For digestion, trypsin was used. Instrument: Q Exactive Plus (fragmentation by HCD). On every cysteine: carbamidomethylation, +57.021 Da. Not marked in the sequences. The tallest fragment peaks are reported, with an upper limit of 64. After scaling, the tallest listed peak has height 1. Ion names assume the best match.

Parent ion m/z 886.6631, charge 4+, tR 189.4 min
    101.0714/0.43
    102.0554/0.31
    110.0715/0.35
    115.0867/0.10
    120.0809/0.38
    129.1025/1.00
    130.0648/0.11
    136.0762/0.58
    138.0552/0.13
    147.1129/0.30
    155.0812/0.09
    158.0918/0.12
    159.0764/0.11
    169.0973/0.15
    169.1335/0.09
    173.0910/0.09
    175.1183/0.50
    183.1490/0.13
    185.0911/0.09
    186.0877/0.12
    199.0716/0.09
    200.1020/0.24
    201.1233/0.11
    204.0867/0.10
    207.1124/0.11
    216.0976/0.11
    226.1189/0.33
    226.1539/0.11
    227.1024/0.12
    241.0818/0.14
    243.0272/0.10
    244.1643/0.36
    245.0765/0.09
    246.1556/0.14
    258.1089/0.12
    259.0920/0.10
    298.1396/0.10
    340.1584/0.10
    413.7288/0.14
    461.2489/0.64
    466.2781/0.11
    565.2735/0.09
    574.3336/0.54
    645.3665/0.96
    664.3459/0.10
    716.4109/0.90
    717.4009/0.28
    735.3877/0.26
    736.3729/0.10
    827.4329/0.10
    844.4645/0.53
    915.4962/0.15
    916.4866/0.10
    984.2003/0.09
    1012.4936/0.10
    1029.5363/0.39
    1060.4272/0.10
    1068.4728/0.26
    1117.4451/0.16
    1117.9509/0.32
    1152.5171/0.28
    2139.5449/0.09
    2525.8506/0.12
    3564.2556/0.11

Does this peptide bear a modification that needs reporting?
Yes. On the peptide: phosphorylation on S12.

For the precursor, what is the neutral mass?
It is 3542.623 Da, since (m/z − 1.00728) × 4 gives that value.

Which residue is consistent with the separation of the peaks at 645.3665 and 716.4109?
Peak-to-peak difference 71.0444; matches alanine (A), residue mass 71.0371.

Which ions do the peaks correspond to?
y1 = 175.1183; y2 = 246.1556; y4 = 461.2489; y5 = 574.3336; y6 = 645.3665; y7 = 716.4109; y8 = 844.4645; y9 = 915.4962; y10 = 1029.5363; b4 = 565.2735; b5 = 664.3459; b6 = 735.3877; b9 = 1152.5171; b17++ = 1060.4272; b18++ = 1117.4451; y1-NH3 = 158.0918; y8-NH3 = 827.4329; y8-H2O++ = 413.7288; b18-H3PO4++ = 1068.4728; int. PA = 169.0973; int. NA = 186.0877; int. AQ = 200.1020; int. LS = 201.1233; int. SQ = 216.0976; int. QE = 258.1089; imm. Q = 101.0714; imm. E = 102.0554; imm. Y = 136.0762; b18++ 13C = 1117.9509

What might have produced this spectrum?
KIYCVACQELDS(+79.97)DVDKDNPALNAQAALSQAR
P(correct): 99%
Not ruled out: -

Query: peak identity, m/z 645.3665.
Peak m/z 645.3665 -> y6: the last 6 residues (ALSQAR), charge 1+.